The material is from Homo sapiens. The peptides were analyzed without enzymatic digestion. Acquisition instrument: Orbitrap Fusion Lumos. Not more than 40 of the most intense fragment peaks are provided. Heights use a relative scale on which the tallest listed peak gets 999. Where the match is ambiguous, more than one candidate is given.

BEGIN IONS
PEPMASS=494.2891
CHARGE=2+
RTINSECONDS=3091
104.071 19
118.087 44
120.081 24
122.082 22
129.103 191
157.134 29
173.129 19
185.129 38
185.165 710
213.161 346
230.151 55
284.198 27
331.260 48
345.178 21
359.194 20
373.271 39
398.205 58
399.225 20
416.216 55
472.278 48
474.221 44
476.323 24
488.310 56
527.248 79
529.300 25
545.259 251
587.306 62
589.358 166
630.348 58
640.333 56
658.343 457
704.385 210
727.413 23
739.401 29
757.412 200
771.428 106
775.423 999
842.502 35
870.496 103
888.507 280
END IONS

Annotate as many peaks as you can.
y1 +V 118.087
y4 +KEL 488.310
y5 +T 589.358
y6 +D 704.385
y7 +A 775.423
y8 +L 888.507
b2 +VL 213.161
b3 +A 284.198
b4 +D 399.225
b7 +TKE 757.412
b8 +L 870.496
b7-H2O 739.401
a2 185.165
a8 842.502
int. LA-CO 157.134
int. LA 185.129
int. TK 230.151
int. DTK 345.178
int. TKE 359.194
int. ADTK 416.216
int. TKEL 472.278
int. DTKE 474.221

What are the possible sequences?
VLADTKELV (confident)

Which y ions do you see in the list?
y1, y4, y5, y6, y7 and y8.

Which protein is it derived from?
Perilipin-3 (PLIN3, O60664), residues 117 to 125.

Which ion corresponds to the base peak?
The ion at m/z 775.423 is y7, corresponding to the last 7 residues (ADTKELV), charge 1+.